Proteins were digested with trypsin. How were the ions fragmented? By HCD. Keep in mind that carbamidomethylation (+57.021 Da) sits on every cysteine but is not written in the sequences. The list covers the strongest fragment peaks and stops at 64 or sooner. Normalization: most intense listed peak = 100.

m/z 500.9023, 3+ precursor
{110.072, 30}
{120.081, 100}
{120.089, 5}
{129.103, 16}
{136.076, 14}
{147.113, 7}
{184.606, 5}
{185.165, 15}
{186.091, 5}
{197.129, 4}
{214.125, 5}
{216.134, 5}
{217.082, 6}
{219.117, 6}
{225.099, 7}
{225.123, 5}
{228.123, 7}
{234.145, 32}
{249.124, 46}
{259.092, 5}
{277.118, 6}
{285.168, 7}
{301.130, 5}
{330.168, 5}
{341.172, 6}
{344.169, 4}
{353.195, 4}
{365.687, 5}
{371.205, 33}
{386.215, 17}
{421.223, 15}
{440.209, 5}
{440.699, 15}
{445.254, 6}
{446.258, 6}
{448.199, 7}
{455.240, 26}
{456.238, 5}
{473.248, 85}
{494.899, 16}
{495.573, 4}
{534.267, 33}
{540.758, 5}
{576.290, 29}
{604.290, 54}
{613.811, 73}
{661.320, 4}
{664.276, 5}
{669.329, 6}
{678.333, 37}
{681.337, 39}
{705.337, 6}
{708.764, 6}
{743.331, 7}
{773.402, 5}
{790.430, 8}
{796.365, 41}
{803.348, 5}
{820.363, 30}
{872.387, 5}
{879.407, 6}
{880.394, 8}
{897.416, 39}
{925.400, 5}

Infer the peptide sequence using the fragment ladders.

Precursor record: m/z 500.9023 | charge 3+ | neutral mass 1499.685 Da.

The y-ion series, read from the C-terminus, with a start of 19.018 (water plus a proton):
y1 147.113: +128.095 = K
y2 234.145: +87.032 = S
y3 371.205: +137.060 = H
y4 534.267: +163.062 = Y
y5 681.337: +147.070 = F
y6 796.365: +115.028 = D
y7 897.416: +101.051 = T
Step from the final y ion to the whole peptide (MH+): 603.28 = a gap, not read here

In the b series, reading runs from the N-terminus and begins at a proton (1.007):
b2 285.168: +284.161 = perhaps Q + R (order unknown)
b3 386.215: +101.047 = T
b4 473.248: +87.033 = S
b5 604.290: +131.042 = M
b6 705.337: +101.047 = T
b7 820.363: +115.026 = D

Combined: [284.161 Da]TSMTDFYHSK. These steps give only the mass of each gap.

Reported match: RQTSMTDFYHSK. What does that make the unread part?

284.161: RQ, 284.160 by calculation
Total: 1499.683 Da calculated, 1499.685 Da from the precursor.

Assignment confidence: secure
Annotation:
ion	m/z
y1	147.11
y2	234.15
y3	371.21
y4	534.27
y5	681.34
y5^2	341.17
y6	796.37
y7	897.42
b2	285.17
b3	386.22
b4	473.25
b5	604.29
b6	705.34
b7	820.36
y1-18	129.10
y2-18	216.13
y3-18	353.20
y7-18	879.41
y7-17	880.39
y7-18^2	440.21
y7-17^2	440.70
b3-18^2	184.61
b4-18	455.24
b4-18^2	228.12
b6-18^2	344.17
a4	445.25
a5	576.29
prec-18^3	494.90
internal TD	217.08
internal HS	225.10
internal YH	301.13
internal FYH	448.20
Imm-H	110.07
Imm-F	120.08
Imm-Y	136.08